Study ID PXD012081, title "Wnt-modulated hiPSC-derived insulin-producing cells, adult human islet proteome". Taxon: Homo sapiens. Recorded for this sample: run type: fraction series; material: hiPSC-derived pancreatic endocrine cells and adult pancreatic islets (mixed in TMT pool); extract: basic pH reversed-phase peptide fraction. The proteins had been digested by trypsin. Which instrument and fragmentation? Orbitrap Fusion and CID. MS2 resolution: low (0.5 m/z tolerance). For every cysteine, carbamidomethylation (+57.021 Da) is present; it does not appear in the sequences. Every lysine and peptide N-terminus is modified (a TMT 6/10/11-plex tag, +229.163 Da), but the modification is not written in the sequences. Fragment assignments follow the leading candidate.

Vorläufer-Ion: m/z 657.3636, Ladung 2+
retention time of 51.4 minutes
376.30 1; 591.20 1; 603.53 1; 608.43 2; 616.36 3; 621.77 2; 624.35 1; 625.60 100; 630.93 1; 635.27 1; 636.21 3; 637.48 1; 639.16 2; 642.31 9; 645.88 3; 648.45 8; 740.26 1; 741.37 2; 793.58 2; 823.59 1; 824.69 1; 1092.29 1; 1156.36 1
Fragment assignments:
m/z 376.30: y1 +K
m/z 608.43: y3 +TM
m/z 648.45: p-H2O 2+
Suggested sequence: SLM[Oxidation]ETMK
Estimated confidence: 0.60
Next best: SLMETM[Oxidation]K 0.25
Precursor neutral mass: 1312.713 Da